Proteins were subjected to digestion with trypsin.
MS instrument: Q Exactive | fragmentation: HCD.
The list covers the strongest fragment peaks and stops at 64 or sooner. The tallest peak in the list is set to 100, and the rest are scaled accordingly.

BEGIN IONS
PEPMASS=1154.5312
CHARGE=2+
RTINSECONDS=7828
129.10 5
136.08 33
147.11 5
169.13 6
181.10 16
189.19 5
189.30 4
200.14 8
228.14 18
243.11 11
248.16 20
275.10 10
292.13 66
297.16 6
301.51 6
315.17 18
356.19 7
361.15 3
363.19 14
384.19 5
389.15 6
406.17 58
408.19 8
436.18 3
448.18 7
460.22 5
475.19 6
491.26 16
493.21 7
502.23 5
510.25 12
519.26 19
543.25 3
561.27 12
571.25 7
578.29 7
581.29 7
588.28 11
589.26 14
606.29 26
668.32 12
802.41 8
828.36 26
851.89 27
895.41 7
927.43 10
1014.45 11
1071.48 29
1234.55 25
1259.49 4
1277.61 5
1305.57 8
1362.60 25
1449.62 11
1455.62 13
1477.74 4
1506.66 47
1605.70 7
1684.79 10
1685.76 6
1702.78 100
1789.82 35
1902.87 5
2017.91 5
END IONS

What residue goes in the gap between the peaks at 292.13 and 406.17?
Subtraction gives 114.04, which matches the residue mass of asparagine (N) (114.04).

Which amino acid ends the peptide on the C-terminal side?
It is lysine (K).

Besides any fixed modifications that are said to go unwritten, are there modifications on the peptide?
Yes, carbamidomethylation on C16.

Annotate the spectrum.
- y1-H2O, 129.10
- imm. Y, 136.08
- y1, 147.11
- int NL-CO, 200.14
- int NL, 228.14
- int QN, 243.11
- y2, 248.16
- b2-NH3, 275.10
- b2, 292.13
- int NLS-H2O, 297.16
- int NLS, 315.17
- int QNL, 356.19
- y3, 363.19
- b3-NH3, 389.15
- b3, 406.17
- a4, 491.26
- b4-NH3, 502.23
- y4, 510.25
- b4, 519.26
- a5, 578.29
- y5, 581.29
- b5-H2O, 588.28
- b5-NH3, 589.26
- b5, 606.29
- y6, 668.32
- b7, 802.41
- y7, 828.36
- y17++, 851.89
- y18++, 895.41
- y8, 927.43
- y9, 1014.45
- y10, 1071.48
- y11, 1234.55
- y12, 1305.57
- y13, 1362.60
- y14, 1449.62
- y15, 1506.66
- y16, 1605.70
- y17-H2O, 1684.79
- y17-NH3, 1685.76
- y17, 1702.78
- y18, 1789.82
- y19, 1902.87

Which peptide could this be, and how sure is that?
YQNLSPVGSGAYGSVC(+57.02)SAFDTK (prob. 99%)

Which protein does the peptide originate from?
mitogen-activated protein kinase (MAPK14, A0A3Q2U670, Gallus gallus), residues 24 to 45; the same sequence is also encoded elsewhere (other genes: 2).